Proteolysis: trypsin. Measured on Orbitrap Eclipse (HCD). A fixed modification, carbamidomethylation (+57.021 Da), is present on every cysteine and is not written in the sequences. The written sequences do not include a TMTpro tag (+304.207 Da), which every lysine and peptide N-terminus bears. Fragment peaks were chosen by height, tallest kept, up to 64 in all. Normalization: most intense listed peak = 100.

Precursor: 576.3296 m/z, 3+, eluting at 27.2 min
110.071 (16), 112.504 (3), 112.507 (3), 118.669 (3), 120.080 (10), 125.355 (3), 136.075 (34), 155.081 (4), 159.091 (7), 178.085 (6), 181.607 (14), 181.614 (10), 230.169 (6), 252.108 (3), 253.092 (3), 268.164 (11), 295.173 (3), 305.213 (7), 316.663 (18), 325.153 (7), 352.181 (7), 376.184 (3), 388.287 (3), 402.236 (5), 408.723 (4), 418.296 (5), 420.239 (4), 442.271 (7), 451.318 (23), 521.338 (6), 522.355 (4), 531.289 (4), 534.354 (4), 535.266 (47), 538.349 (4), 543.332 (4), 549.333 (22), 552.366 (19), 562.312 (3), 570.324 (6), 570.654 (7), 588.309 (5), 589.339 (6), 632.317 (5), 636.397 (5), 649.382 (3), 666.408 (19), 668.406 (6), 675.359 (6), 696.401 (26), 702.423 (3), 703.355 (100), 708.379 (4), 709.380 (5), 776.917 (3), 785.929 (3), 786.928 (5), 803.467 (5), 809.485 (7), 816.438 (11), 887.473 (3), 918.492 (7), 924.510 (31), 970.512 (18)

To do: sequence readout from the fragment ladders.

The precursor appears at m/z 576.3296 with charge 3+; its neutral mass is 1725.967 Da.

The y-ion series, read from the C-terminus, with a start of 19.018 (water plus a proton):
y1 451.318: +432.300 = K(+304.21)
y2 552.366: +101.048 = T
y3 666.408: +114.042 = N
y4 803.467: +137.059 = H
y5 918.492: +115.025 = D
Beyond the last y ion, up to the whole peptide (MH+): 808.48 = an unassigned stretch

b-ion series, N-terminus onward, starting at 1.007 (a proton):
b2 549.333: +548.326 = a gap consistent with F + P, or L/I + M, after taking off the terminal +304.21
b3 696.401: +147.068 = F
b4 809.485: +113.084 = L/I
b5 924.510: +115.025 = D

Putting the steps together: (548.326 Da)FLDHNTK. This is not a full sequence. Read L as L or I.

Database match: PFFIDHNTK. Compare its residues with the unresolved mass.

548.326 = [+304.2071]-PF (calculated 548.328)
Peptide mass: 1725.970 Da (calculated).

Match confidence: secure
Labelled peaks:
m/z 451.318: y1 +K
m/z 552.366: y2 +T
m/z 666.408: y3 +N
m/z 803.467: y4 +H
m/z 402.236: y4^2+
m/z 918.492: y5 +D
m/z 549.333: b2 +PF
m/z 696.401: b3 +F
m/z 809.485: b4 +I
m/z 924.510: b5 +D
m/z 531.289: b6^2+ +H
m/z 588.309: b7^2+ +N
m/z 534.354: y2-H2O
m/z 649.382: y3-NH3
m/z 521.338: a2
m/z 668.406: a3
m/z 570.324: parent-H2O^3+
m/z 570.654: parent-NH3^3+
m/z 376.184: internal FID
m/z 110.071: immonium H
m/z 120.080: immonium F
m/z 305.213: cleaved tag